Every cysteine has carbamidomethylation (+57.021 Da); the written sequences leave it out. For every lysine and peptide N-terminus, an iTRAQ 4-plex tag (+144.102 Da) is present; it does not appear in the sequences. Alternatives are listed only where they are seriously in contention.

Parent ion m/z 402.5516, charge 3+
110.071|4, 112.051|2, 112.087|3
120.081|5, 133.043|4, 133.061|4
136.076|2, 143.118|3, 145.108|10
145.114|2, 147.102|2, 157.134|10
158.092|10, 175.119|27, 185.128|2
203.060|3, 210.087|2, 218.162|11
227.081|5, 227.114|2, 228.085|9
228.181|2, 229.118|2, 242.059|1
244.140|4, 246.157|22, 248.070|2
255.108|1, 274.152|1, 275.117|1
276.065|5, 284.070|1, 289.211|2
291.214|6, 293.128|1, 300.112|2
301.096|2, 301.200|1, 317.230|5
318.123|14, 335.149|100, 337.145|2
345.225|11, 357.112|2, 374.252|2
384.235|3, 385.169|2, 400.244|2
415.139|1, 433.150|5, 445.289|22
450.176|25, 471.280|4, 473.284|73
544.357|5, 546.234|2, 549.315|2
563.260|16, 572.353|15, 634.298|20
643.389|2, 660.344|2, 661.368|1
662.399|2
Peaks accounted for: 335.15 [y2]; 473.28 [b4]; 175.12 [y1]; 450.18 [y3]; 246.16 [b1]; 445.29 [a4]; 634.30 [y5]; 563.26 [y4]; 572.35 [b5]; 318.12 [y2-NH3]; 345.23 [b2]; 218.16 [a1]; 145.11 [intact tag]; 158.09 [y1-NH3]; 157.13 [AL-CO internal]; 433.15 [y3-NH3]; 276.07 [DC internal]; 317.23 [a2]; 544.36 [a5]; 133.04 [imm(C(cam))]; 384.24 [b3-H2O]; 112.09 [imm(R-NH3)]; 185.13 [AL internal]; 643.39 [b6]; 374.25 [a3]; 229.12 [LD internal]; 546.23 [y4-NH3]; 248.07 [DC-CO internal]
Rank 1: TVGAVALDCR [confident]
PTMs: only the fixed ones
Chemical formula: C47[13C]3H88N15[15N]O16S
Monoisotopic mass: 1204.6356 Da
Bond coverage: 8 of 9
Species: Mus musculus
Neutral mass: 1204.633 Da
Cleavage: one end was not made by the enzyme
Order not fixed by the main ion series: G3-A4

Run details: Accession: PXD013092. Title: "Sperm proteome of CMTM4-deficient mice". The sample is from Mus musculus. Recorded for this sample: material: sperm; itraq mix: Cmtm4 knockout and wild type. Cleaved with trypsin. Which instrument? Q Exactive.